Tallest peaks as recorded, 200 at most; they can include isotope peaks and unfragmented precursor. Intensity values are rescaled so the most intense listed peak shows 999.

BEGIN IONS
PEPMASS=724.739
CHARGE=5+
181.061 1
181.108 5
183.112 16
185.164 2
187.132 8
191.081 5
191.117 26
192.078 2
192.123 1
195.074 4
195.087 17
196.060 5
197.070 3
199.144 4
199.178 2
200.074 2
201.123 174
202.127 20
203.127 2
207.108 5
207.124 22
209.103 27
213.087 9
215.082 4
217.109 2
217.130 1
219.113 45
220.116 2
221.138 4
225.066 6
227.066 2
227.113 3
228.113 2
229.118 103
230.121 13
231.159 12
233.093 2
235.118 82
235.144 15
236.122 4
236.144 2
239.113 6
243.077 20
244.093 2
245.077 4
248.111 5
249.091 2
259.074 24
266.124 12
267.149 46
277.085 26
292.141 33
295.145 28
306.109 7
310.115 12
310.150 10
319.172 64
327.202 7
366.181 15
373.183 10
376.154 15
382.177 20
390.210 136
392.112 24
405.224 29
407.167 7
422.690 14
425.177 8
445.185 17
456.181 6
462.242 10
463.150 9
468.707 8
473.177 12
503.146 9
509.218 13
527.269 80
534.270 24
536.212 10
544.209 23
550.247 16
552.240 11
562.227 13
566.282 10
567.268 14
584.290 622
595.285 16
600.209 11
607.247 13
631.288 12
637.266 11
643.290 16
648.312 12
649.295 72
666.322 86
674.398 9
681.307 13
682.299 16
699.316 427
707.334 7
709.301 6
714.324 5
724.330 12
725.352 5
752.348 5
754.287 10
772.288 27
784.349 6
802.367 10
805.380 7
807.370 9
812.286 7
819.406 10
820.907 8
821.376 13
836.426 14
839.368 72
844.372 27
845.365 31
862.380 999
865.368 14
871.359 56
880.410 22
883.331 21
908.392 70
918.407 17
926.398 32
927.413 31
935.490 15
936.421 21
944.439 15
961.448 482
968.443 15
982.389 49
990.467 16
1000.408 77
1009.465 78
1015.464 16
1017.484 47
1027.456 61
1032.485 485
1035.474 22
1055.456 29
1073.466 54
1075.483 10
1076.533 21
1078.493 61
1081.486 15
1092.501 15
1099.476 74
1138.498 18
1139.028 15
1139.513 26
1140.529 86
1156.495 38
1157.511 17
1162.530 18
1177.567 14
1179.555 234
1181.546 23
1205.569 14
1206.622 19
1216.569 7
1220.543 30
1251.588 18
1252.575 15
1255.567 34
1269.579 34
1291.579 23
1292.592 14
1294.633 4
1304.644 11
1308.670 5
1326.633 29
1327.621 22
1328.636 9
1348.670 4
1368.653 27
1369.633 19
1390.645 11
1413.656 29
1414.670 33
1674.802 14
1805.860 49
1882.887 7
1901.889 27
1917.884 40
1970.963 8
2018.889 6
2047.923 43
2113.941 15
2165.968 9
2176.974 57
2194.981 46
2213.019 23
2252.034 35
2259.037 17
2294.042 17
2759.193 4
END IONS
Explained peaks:
181.108,int AH-28
191.117,int FA-28
195.087,int HG
199.144,int VV
201.123,a2
202.127,a2 isotope
207.124,int PH-28
209.103,int AH
219.113,int FA
220.116,int FA isotope
227.066,int ED-18
229.118,b2
230.121,b2 isotope
235.118,int PH
236.122,int PH isotope
239.113,int HT
245.077,int ED
249.091,int EM[Oxidation]-28
259.074,int EM[Oxidation]-18
266.124,int GHA
267.149,int FF-28
277.085,int EM[Oxidation]
292.141,int PHG
295.145,int FF
306.109,int DW[Trp->Kynurenin]
310.115,int DGH
310.150,int AHT
319.172,y3
327.202,int AVVG
366.181,int FFA
373.183,y4-17
376.154,b3
382.177,int SFF
390.210,y4
392.112,int M[Oxidation]ED
405.224,int GIPH
422.690,y8-18^2
425.177,int DAHT
456.181,b8-18^2
463.150,int M[Oxidation]EDA
473.177,int YDGH
527.269,y5
534.270,int PHGLE
566.282,y6-18
567.268,y6-17
584.290,y6
649.295,int PHGLED
681.307,y7-18
699.316,y7
707.334,y13^2
802.367,y14^2
844.372,y8-18
862.380,y8
865.368,b8-64
961.448,y9
982.389,b9-18
1000.408,b9
1009.465,y18^2
1015.464,y10-17
1032.485,y10
1035.474,b10-64
1099.476,b10
1162.530,y11-17
1179.555,y11
1252.575,y23-17^2
1255.567,b12
1304.644,b13-64
1326.633,y12
1368.653,b13
1413.656,y13
1414.670,y13 isotope
1901.889,b18
2252.034,y20
2294.042,b21
Possible peptides:
- VEM[Oxidation]EDAHTAVVGIPHGLEDW[Trp->Kynurenin]SFFAVYDGHAGSR, fairly high
Modifications: oxidation on M3 and oxidation to kynurenine on W20
Monoisotopic mass: 3618.6474 Da
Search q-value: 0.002
From protein: Protein phosphatase 1B (PPM1B, O75688)
Neutral mass: 3618.659 Da

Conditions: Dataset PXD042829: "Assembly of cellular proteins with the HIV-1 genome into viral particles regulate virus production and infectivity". The sample was prepared from Homo sapiens. Recorded for this sample: strain: SupT1; material: Flag immunoprecipitate from cell lysate. Peptides were generated by digestion with trypsin. Measurements were performed with Q Exactive as the instrument. Note that fragments of known charge are reported as if singly charged.